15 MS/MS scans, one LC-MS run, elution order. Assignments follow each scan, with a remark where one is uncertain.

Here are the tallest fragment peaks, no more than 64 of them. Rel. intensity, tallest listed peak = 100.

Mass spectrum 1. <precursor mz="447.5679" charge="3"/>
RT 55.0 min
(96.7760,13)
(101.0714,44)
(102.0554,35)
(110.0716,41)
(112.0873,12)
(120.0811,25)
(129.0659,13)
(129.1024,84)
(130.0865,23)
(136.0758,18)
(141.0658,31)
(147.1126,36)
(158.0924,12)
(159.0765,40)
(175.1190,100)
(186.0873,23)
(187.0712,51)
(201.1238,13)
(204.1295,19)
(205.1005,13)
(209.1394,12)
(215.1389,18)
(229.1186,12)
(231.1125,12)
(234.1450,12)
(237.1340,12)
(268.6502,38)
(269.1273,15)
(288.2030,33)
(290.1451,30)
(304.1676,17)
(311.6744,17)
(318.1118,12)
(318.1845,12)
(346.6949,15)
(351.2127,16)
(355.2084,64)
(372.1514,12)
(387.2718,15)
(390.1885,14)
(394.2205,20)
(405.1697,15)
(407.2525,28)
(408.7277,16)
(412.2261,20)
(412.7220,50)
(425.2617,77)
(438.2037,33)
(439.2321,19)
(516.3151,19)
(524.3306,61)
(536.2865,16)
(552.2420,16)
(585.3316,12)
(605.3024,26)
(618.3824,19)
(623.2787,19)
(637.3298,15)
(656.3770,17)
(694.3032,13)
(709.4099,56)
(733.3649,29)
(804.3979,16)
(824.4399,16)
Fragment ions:
175.1190  y1 +R
387.2718  y3 +IV
516.3151  y4 +E
733.3649  y6 +GC[Carbamidomethyl]
804.3979  y7 +A
407.2525  b3 +RLH
204.1295  b3++
536.2865  b4 +E
268.6502  b4++
304.1676  b5++ +A
158.0924  y1-NH3
102.0554  immonium E
110.0716  immonium H
112.0873  immonium R-NH3
What it could be:
  RLHEAGC[Carbamidomethyl]EIVR selected as M+1, probability 98%
Modified residues: carbamidomethylation on C7 | Theoretical neutral mass: 1338.6827 Da

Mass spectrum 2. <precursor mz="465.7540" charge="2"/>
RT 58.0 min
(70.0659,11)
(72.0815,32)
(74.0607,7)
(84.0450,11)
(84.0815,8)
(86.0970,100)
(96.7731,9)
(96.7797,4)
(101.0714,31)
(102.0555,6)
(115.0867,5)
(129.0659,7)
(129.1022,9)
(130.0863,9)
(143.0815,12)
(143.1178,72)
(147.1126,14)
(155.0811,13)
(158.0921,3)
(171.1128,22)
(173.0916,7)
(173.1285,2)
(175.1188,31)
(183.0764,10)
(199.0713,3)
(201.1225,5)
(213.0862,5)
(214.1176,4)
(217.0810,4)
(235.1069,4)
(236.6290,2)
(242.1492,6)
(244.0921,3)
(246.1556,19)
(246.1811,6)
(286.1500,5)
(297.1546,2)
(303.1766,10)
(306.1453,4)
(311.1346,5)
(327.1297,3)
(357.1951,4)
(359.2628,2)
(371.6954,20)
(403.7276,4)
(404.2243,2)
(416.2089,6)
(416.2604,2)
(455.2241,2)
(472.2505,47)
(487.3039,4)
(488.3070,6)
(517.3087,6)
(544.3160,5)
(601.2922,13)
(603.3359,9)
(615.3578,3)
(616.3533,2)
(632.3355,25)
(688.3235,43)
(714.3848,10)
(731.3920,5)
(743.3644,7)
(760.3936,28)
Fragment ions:
175.1188  y1 +R
303.1766  y2 +Q
416.2604  y3 +L
517.3087  y4 +T
632.3355  y5 +S[Formyl]
760.3936  y6 +Q
171.1128  b2 +AV
158.0921  y1-NH3
286.1500  y2-NH3
743.3644  y6-NH3
371.6954  y6-H2O++
143.1178  a2
199.0713  int. S[Formyl]T-H2O
217.0810  int. S[Formyl]T
242.1492  int. LQ
244.0921  int. QS[Formyl]
72.0815  immonium V
74.0607  immonium T
84.0450  immonium Q-NH3
86.0970  immonium L/I
101.0714  immonium Q
What it could be:
  AVQS[Formyl]TLQR, probability 90%
Modified residues: formylation on S4 | Theoretical neutral mass: 929.4930 Da

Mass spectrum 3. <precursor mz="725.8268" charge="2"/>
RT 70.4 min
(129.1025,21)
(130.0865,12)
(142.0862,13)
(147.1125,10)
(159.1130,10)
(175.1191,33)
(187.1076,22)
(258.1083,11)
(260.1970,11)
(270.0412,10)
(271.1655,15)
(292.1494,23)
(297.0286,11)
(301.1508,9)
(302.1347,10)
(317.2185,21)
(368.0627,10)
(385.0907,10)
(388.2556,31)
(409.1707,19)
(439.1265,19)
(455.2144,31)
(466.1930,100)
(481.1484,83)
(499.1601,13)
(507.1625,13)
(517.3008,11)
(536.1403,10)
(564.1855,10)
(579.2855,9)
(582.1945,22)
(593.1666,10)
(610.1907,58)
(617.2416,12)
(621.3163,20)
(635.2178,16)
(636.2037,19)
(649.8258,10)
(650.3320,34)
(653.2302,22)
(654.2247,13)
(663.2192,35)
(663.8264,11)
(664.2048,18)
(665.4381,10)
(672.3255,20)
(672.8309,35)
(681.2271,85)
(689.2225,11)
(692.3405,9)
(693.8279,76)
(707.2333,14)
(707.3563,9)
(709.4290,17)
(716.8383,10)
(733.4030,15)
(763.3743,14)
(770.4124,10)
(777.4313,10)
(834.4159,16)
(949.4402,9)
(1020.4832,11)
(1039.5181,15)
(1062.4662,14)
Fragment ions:
175.1191  y1 +R
692.3405  y6
763.3743  y7 +A
834.4159  y8 +A
949.4402  y9 +D
1020.4832  y10 +A
302.1347  b2 +K[Carboxymethyl]D
617.2416  b5 +EAD
770.4124  y8-CH4SO
159.1130  a1
693.8279  precursor-CH4SO++
What it could be:
  K[Carboxymethyl]DEADAAAVEAM[Oxidation]R, probability 40%
  something unlisted, probability 60%

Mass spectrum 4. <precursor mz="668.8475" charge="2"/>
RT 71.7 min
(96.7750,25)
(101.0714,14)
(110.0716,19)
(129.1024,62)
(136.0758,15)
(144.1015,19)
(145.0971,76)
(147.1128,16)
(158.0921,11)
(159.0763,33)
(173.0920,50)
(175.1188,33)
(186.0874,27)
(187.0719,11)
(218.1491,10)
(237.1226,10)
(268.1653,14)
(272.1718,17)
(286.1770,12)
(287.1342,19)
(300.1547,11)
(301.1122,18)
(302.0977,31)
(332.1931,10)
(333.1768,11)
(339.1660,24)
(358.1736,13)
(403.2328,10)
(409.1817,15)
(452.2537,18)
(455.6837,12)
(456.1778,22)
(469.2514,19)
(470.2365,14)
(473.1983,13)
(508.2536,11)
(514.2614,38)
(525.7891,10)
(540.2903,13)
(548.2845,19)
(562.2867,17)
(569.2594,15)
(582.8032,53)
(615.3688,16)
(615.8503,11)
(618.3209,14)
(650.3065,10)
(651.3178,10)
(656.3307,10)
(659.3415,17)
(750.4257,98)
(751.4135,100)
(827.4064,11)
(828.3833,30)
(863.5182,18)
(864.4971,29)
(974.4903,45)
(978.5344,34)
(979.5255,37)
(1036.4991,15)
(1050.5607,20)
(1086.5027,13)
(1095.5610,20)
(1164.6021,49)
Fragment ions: no assignments
What it could be: not identified

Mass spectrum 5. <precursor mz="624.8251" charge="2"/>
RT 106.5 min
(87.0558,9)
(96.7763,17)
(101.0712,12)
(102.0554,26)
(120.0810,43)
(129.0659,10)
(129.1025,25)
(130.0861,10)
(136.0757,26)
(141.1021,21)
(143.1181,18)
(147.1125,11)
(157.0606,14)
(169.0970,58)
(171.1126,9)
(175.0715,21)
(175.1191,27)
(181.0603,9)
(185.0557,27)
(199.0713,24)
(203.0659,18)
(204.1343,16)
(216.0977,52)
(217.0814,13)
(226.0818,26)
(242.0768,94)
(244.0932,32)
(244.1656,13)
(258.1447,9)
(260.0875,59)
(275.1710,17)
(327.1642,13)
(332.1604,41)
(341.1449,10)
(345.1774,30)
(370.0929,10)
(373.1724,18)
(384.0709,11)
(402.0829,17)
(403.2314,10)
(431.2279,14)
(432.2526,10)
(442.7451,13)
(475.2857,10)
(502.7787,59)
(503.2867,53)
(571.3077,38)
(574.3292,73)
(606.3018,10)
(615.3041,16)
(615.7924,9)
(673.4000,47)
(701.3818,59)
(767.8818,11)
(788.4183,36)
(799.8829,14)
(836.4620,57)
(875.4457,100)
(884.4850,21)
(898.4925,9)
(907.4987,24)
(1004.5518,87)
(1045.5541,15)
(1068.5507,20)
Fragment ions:
175.1191  y1 +R
574.3292  y6
673.4000  y7 +V
836.4620  y8 +Y
907.4987  y9 +A
1004.5518  y10 +P
502.7787  y10++
244.0932  b2 +NE
341.1449  b3 +P
226.0818  b2-H2O
87.0558  a1
216.0977  a2
258.1447  int. VAS
332.1604  int. PAY
431.2279  int. PAYV
102.0554  immonium E
136.0757  immonium Y
What it could be:
  NEPAYVASVAAR selected as M+1, probability 99%
Modified residues: none | Theoretical neutral mass: 1246.6306 Da

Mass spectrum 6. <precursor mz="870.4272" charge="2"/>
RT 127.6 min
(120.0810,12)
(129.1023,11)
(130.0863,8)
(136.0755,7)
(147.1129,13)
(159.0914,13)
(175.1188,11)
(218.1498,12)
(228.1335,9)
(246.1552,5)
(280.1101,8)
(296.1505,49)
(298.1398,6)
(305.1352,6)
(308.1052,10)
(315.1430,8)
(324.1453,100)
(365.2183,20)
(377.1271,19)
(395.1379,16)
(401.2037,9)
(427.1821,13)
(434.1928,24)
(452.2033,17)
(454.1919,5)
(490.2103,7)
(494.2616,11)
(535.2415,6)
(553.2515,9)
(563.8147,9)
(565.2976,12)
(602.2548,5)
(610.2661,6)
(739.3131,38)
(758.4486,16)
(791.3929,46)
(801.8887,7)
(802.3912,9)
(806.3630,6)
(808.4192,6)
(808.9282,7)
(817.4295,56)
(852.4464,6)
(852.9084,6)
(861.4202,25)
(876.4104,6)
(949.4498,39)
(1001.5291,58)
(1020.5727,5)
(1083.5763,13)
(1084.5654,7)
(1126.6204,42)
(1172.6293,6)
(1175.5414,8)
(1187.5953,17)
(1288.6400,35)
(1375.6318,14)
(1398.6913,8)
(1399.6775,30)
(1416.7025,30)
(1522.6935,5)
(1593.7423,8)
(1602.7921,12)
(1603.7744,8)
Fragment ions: no assignments
What it could be: none found

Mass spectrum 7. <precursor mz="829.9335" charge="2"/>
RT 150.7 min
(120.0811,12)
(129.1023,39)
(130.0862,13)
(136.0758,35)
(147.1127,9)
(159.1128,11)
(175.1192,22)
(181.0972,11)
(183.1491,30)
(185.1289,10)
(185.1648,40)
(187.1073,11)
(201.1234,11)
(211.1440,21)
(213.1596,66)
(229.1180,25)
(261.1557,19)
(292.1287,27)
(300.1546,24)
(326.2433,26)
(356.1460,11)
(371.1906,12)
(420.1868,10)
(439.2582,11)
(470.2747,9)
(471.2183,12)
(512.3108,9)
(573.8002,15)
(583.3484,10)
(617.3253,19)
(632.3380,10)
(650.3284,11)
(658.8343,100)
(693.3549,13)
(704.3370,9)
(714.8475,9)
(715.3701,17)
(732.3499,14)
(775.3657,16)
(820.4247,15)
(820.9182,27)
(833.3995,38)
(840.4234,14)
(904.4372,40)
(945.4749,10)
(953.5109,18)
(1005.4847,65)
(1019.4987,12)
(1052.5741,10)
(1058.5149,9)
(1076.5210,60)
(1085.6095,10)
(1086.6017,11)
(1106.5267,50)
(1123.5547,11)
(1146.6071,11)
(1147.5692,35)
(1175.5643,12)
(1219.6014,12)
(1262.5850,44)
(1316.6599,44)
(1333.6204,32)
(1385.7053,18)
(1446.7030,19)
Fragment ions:
175.1192  y1 +R
617.3253  y5
732.3499  y6 +D
833.3995  y7 +T
904.4372  y8 +A
1005.4847  y9 +T
1076.5210  y10 +A
1262.5850  y12 +DA
1333.6204  y13 +A
1446.7030  y14 +L
213.1596  b2 +LV
326.2433  b3 +L
512.3108  b5 +AD
583.3484  b6 +A
1058.5149  y10-H2O
714.8475  y14-H2O++
185.1648  a2
185.1289  int. LA
300.1546  int. LAD
371.1906  int. LADA
What it could be:
  LVLADAATATDGELE[Methyl]R, probability 45%
  LVLADAATATDGE[Methyl]LER, probability 40%
  something unlisted, probability 15%
The doubt is over which residue is modified.

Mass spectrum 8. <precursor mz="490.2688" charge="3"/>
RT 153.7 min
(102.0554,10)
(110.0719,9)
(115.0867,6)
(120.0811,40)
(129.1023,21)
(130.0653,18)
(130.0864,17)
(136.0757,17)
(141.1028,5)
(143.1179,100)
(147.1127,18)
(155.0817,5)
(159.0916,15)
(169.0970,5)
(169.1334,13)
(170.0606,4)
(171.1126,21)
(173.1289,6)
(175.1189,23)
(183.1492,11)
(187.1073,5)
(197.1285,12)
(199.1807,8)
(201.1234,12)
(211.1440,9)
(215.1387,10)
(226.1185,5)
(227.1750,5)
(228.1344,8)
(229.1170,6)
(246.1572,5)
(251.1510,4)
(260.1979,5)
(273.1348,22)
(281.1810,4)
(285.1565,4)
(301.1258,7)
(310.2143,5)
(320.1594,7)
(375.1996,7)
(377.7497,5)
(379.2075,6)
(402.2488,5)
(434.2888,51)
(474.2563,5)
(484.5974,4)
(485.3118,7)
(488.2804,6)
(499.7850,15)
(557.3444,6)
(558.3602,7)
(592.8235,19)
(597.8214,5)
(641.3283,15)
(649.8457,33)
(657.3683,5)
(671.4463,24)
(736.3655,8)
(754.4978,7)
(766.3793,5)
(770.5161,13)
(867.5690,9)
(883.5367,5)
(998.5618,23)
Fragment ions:
147.1127  y1 +K
260.1979  y2 +L
485.3118  y4 +PQ
754.4978  y6 +LR
377.7497  y6++
883.5367  y7 +E
998.5618  y8 +S[Formyl]
499.7850  y8++
592.8235  y9++ +W
649.8457  y10++ +N
171.1126  b2 +GL
285.1565  b3 +N
129.1023  y1-H2O
130.0864  y1-NH3
641.3283  y10-NH3++
143.1179  a2
484.5974  precursor-NH3+++
102.0554  immonium E
159.0916  immonium W
What it could be:
  GLNWS[Formyl]ELRPQLK, probability 90%
Modified residues: formylation on S5 | Theoretical neutral mass: 1467.7834 Da

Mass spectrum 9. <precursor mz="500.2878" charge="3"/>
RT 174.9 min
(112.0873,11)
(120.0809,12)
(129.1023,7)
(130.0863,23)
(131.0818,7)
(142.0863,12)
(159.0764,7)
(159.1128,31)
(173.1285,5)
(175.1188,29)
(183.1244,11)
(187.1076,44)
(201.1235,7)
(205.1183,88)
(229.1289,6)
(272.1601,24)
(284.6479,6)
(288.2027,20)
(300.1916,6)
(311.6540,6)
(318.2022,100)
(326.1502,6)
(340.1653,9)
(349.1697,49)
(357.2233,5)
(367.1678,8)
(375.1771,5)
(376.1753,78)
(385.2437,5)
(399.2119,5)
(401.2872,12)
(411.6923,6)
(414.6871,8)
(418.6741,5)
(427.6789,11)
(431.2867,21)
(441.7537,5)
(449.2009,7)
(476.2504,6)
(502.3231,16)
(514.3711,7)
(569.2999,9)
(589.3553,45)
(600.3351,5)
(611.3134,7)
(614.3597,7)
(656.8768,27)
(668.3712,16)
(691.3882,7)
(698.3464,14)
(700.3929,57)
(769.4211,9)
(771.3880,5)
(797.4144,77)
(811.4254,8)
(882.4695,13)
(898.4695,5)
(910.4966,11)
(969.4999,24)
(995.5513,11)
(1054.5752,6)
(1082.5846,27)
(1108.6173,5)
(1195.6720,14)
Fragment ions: no assignments
What it could be: no reliable match

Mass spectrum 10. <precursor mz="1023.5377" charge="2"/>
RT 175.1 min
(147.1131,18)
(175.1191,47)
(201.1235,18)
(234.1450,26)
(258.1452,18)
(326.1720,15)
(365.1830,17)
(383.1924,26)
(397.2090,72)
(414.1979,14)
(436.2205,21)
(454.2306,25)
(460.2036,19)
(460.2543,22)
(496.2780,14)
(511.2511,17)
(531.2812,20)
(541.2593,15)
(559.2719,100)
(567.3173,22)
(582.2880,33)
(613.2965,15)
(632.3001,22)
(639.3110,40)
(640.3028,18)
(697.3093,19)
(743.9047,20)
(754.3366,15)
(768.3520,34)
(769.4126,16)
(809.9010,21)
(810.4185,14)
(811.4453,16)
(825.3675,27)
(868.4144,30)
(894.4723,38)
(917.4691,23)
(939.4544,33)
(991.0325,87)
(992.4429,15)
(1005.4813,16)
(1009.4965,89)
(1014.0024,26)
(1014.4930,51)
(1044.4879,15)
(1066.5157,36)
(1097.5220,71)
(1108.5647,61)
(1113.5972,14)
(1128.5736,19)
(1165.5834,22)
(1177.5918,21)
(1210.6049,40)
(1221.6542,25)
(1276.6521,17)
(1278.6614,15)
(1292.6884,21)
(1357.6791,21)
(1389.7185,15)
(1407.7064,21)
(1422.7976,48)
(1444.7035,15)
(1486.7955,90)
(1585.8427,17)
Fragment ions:
175.1191  y1 +R
460.2543  y4 +VAD
632.3001  y6 +GD
917.4691  y9 +TAL
1177.5918  y11 +M[Oxidation]L
1276.6521  y12 +V
1486.7955  y14 +PI
743.9047  y14++
894.4723  y17++ +SDV
258.1452  b2 +KE
460.2036  b4 +SD
559.2719  b5 +V
769.4126  b7 +PI
1113.5972  y11-CH4SO
1422.7976  y14-CH4SO
541.2593  b5-H2O
531.2812  a5
991.0325  precursor-CH4SO++
What it could be:
  KESDVPIVM[Oxidation]LTALGDVADR selected as M+1, probability 99%
Modified residues: oxidation on M9 | Theoretical neutral mass: 2044.0511 Da

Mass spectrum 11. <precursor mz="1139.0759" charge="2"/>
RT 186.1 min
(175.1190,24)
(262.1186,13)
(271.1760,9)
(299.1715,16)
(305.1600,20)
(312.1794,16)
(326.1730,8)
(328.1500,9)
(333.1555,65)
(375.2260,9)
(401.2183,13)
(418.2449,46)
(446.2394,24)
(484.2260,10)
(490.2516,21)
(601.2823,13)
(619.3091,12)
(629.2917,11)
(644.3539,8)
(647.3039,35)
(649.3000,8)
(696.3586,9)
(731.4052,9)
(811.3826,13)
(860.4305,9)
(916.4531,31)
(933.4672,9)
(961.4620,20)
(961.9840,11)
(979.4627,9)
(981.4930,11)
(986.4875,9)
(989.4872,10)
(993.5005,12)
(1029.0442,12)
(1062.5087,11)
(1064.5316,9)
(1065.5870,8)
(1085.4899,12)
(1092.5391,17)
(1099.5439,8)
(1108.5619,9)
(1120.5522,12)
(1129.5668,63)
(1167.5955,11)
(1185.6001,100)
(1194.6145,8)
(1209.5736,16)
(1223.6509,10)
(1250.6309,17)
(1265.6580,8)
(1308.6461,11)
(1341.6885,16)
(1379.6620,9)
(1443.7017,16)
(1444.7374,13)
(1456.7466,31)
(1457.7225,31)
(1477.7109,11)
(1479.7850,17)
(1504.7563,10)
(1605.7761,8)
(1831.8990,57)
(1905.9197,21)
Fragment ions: no assignments
What it could be: none found

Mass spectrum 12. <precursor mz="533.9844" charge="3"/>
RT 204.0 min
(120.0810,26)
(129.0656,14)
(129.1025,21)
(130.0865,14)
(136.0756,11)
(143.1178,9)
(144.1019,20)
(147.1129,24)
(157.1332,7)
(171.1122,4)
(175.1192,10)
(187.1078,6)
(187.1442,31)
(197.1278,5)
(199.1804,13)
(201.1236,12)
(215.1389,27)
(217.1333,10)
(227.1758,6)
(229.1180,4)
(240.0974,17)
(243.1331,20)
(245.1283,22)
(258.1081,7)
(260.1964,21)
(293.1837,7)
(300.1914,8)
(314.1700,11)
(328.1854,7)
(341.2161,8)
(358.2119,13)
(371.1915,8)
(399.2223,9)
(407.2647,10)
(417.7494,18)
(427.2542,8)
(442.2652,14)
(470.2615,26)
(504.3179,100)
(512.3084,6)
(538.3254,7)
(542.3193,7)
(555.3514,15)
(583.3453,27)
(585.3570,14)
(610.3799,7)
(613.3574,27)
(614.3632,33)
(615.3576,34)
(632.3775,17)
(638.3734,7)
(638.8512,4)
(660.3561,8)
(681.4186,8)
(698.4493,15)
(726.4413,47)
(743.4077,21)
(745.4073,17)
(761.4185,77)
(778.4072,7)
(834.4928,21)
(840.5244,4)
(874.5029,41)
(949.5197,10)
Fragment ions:
147.1129  y1 +K
260.1964  y2 +I
407.2647  y3 +F
504.3179  y4 +P
632.3775  y5 +Q
761.4185  y6 +E
874.5029  y7 +L
300.1914  b2 +LK[Carboxymethyl]
542.3193  b4 +EL
613.3574  b5 +A
726.4413  b6 +L
129.1025  y1-H2O
130.0865  y1-NH3
743.4077  y6-H2O
585.3570  a5
698.4493  a6
199.1804  int. LL-CO
215.1389  int. EL-CO
217.1333  int. PF-CO
227.1758  int. LL
240.0974  int. EQ-H2O
243.1331  int. EL
245.1283  int. PF
258.1081  int. EQ
314.1700  int. ELA
358.2119  int. PFI
371.1915  int. LEQ
427.2542  int. ELAL
120.0810  immonium F
What it could be:
  LK[Carboxymethyl]ELALLEQPFIK, probability 75%
  something unlisted, probability 25%

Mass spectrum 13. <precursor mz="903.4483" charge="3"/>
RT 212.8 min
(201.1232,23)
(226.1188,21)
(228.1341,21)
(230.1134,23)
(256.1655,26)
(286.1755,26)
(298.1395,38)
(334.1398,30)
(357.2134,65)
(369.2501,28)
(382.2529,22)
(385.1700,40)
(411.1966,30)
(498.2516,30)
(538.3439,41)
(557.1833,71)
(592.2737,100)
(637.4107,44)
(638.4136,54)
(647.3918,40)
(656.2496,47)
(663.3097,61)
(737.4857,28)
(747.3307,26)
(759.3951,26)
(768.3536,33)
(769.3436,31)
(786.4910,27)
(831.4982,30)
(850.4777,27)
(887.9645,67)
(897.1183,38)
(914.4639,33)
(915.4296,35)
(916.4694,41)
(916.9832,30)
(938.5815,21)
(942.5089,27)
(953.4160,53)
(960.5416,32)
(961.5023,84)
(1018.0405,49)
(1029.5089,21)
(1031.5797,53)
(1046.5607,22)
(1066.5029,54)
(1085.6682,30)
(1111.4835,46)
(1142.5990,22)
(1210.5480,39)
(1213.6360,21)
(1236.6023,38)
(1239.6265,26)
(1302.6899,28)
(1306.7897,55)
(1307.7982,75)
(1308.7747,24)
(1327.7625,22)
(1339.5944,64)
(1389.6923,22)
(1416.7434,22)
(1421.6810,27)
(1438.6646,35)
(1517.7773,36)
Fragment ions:
831.4982  y8
960.5416  y9 +E
1031.5797  y10 +A
1302.6899  y13 +GDV
1416.7434  y14 +N
1517.7773  y15 +T
759.3951  y15++
887.9645  y18++ +GTV
961.5023  y19++ +F
1018.0405  y20++ +L
1239.6265  y25++
230.1134  b2 +QT
557.1833  b6-NH3
656.2496  b7-NH3
768.3536  b8-H2O
769.3436  b8-NH3
915.4296  b9-H2O
897.1183  precursor-H2O+++
What it could be:
  QTGGDDVLFGTVTNGDVAEAIEAATKK selected as M+1, probability 55%
  Q[Deamidated]TGGDDVLFGTVTNGDVAEAIEAATKK, probability 35%
The 1 Da shift has two readings: isotope or deamidation.

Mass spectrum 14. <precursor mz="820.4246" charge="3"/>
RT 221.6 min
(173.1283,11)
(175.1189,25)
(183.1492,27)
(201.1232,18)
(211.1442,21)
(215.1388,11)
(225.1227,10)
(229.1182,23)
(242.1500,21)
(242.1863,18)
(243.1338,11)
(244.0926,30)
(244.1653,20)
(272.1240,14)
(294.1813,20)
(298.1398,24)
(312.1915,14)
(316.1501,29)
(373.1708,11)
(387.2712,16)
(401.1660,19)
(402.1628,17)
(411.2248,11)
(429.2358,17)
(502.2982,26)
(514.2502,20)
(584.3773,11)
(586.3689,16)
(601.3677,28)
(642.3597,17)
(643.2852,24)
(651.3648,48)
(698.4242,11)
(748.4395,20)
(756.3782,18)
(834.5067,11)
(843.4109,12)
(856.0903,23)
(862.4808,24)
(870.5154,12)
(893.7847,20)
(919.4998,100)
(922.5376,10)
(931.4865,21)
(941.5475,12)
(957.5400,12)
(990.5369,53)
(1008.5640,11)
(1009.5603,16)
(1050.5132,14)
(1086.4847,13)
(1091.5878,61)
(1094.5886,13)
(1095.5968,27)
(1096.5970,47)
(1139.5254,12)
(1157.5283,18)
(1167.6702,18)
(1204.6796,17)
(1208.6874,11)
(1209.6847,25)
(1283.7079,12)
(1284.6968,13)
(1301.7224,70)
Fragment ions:
175.1189  y1 +R
387.2712  y3 +LV
502.2982  y4 +D
601.3677  y5 +V
748.4395  y6 +F
862.4808  y7 +N
919.4998  y8 +G
990.5369  y9 +A
1091.5878  y10 +T
1204.6796  y11 +L
1301.7224  y12 +P
651.3648  y12++
843.4109  b8
1157.5283  b12
1283.7079  y12-H2O
1284.6968  y12-NH3
642.3597  y12-H2O++
1139.5254  b12-H2O
183.1492  int. PL-CO
201.1232  int. DI-CO
211.1442  int. PL
215.1388  int. IT
225.1227  int. IE-H2O
229.1182  int. DI
243.1338  int. IE
244.0926  int. GDA
272.1240  int. VDG
294.1813  int. PLT-H2O
312.1915  int. PLT
401.1660  int. EVDG
What it could be:
  GDITIEVDGDAAPLTAGNFVDLVR selected as M+1, probability 99%
Modified residues: none | Theoretical neutral mass: 2457.2387 Da

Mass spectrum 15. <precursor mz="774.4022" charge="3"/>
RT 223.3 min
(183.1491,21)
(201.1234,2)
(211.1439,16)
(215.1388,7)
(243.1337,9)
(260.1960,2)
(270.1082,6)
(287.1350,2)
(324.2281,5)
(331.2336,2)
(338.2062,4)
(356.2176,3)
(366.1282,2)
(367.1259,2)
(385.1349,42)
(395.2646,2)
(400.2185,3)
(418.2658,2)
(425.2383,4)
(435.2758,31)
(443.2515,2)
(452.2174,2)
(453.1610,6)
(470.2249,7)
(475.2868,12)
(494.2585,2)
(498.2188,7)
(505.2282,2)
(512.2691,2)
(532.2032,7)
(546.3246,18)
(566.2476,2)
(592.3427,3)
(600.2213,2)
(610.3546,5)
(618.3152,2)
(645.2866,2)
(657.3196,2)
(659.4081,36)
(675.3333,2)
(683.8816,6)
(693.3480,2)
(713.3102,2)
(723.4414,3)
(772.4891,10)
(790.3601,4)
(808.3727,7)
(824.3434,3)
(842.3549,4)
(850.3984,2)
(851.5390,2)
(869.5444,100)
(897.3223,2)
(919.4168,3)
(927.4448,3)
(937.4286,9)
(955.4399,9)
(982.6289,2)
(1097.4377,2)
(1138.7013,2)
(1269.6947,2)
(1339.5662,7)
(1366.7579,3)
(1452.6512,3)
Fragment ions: no assignments
What it could be: unidentified

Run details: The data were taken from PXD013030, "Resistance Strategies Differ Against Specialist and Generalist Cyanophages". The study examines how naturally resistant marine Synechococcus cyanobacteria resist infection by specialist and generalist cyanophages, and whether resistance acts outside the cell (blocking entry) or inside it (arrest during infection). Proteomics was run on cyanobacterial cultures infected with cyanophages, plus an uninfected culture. Recorded for this sample: organism: Synechococcus; treatment: cyanophage infection. The proteins were cleaved with trypsin. The mass spectrometer used was Q Exactive, with HCD as the fragmentation method.